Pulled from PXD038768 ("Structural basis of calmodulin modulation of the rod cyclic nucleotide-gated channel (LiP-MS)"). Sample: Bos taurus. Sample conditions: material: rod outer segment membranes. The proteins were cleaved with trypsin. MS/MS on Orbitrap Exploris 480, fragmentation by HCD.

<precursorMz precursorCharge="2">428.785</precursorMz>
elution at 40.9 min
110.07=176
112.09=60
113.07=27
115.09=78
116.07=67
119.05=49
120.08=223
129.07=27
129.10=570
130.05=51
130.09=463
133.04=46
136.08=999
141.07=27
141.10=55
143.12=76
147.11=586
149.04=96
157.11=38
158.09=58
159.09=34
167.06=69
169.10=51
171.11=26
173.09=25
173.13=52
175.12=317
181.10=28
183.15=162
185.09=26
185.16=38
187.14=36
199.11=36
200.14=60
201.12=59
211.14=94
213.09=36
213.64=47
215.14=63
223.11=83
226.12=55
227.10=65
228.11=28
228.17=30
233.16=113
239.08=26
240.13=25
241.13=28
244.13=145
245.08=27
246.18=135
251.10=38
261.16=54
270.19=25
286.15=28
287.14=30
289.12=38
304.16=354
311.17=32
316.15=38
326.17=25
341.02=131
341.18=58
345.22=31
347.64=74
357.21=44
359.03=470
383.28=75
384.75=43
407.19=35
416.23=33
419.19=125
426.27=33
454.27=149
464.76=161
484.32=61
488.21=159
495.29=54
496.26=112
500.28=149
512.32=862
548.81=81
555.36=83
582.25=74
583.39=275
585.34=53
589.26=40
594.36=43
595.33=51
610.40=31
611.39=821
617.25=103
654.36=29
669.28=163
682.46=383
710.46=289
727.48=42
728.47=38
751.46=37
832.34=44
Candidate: RILEVVK
Match probability: 95%
Could also be: -
Modifications: none
Intensity explained: 39%
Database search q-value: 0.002
Source protein: Cytochrome c oxidase subunit 5A, mitochondrial (COX5A, P00426)
Species: Bos taurus
Measured neutral mass: 855.555 Da
Ions assigned:
mz,ion
112.09,immonium R-NH3
129.10,y1-H2O
130.09,y1-NH3
147.11,y1
228.17,y2-H2O
246.18,y2
270.19,b2
383.28,b3
484.32,a4
495.29,b4-NH3
512.32,b4
583.39,a5
594.36,b5-NH3
611.39,b5
682.46,a6
710.46,b6